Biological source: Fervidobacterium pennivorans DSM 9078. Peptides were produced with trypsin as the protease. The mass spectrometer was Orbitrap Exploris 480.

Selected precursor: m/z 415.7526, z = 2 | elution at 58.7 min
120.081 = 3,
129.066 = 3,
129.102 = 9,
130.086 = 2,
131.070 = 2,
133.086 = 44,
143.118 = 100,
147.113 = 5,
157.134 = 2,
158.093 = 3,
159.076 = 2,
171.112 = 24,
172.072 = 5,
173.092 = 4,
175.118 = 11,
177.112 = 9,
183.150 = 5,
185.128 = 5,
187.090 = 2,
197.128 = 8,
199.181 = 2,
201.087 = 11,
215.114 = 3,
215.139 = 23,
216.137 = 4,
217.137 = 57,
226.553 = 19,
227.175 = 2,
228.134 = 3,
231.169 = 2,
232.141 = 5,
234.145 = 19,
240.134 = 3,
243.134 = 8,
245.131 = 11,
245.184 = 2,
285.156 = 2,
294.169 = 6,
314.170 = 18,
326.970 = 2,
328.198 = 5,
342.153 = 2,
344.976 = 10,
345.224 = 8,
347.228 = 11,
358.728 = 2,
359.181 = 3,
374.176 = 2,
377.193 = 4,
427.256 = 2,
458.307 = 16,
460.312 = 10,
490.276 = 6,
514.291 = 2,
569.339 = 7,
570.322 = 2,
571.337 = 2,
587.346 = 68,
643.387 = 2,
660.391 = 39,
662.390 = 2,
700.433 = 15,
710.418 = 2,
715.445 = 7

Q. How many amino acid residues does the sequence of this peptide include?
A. 8 amino acid residues.

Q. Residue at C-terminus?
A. Lysine (K)

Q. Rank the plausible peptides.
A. GIAELLSK (0.95)

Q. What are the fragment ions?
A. 129.102 y1-18 | 130.086 y1-17 | 143.118 a2 | 147.113 y1 | 171.112 b2 | 216.137 y2-18 | 234.145 y2 | 314.170 internal IAE | 347.228 y3 | 427.256 internal IAEL | 460.312 y4 | 660.391 y6
Probably co-isolated: MIEILGR (2+, m/z 416.24): 175.118 y1 | 232.141 y2 | 245.131 b2 | 345.224 y3 | 374.176 b3 | 458.307 y4 | 587.346 y5 | 700.433 y6